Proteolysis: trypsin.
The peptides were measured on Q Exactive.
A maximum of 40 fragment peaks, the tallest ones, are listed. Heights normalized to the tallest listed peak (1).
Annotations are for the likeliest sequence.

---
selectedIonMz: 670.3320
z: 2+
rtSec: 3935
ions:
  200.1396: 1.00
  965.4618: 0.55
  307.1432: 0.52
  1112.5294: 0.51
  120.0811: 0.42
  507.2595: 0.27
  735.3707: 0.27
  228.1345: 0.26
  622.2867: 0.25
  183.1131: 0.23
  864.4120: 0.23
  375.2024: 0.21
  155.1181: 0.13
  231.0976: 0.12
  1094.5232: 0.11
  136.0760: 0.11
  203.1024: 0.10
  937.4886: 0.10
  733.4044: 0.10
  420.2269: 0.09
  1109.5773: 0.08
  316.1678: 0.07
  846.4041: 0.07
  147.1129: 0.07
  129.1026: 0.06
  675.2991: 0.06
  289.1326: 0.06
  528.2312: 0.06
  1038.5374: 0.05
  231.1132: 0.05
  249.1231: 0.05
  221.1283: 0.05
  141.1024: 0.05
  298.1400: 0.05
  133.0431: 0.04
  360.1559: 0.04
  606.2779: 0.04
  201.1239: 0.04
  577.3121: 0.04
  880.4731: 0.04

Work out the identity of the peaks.
147.1129 [y1 +K]; 307.1432 [y2 +C[Carbamidomethyl]]; 420.2269 [y3 +I]; 507.2595 [y4 +S]; 622.2867 [y5 +D]; 735.3707 [y6 +L]; 864.4120 [y7 +E]; 965.4618 [y8 +T]; 1112.5294 [y9 +F]; 228.1345 [b2 +NL]; 375.2024 [b3 +F]; 129.1026 [y1-H2O]; 289.1326 [y2-H2O]; 846.4041 [y7-H2O]; 1094.5232 [y9-H2O]; 200.1396 [a2]; 183.1131 [internal SI-H2O]; 201.1239 [internal SI]; 203.1024 [internal TE-CO]; 221.1283 [internal FT-CO]; 231.0976 [internal TE]; 231.1132 [internal FT-H2O]; 249.1231 [internal FT]; 120.0811 [imm F]; 133.0431 [imm C(cam)]

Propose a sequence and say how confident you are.
NLFTELDSIC[Carbamidomethyl]K
Est. probability: 99%

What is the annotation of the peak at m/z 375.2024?
Ion b3 is the peak at m/z 375.2024: the first 3 residues (NLF), charge 1+.